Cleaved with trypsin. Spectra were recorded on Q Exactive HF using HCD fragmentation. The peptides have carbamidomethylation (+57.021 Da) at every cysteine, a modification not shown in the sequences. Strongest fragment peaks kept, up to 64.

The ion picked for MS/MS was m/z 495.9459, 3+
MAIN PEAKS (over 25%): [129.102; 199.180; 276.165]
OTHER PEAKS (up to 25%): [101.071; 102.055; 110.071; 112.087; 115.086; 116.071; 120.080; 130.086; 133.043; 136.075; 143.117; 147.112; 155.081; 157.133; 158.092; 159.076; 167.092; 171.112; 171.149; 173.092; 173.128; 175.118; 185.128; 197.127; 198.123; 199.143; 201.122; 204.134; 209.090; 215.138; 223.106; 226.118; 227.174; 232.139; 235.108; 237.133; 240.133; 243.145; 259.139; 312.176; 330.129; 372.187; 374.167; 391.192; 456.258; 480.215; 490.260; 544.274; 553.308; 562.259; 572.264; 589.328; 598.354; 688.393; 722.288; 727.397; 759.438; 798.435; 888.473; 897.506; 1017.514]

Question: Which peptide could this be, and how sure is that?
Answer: LINKEEAVVVDTR
Assignment confidence: 99%

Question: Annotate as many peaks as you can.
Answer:
276.165 y2
199.180 a2
589.328 y5
175.118 y1
490.260 y4
391.192 y3
171.149 int VV-28
102.055 imm E
798.435 b7
143.117 int AV-28
243.145 int NK
158.092 y1-17
1017.514 y9
227.174 b2
259.139 y2-17
888.473 y8
199.143 int VV
688.393 y6
897.506 b8
112.087 imm R-17
759.438 y7
374.167 y3-17
727.397 b6
372.187 int NKE
171.112 int AV
598.354 b5
330.129 int EEA

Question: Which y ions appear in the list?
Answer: y1, y2, y3, y4, y5, y6, y7, y8 and y9.

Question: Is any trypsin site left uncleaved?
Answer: The number of missed sites is 1: after K4.

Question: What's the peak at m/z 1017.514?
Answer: Ion: y9. m/z: 1017.514. Corresponds to the last 9 residues (EEAVVVDTR), charge 1+.

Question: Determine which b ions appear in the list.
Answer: b2, b5, b6, b7 and b8.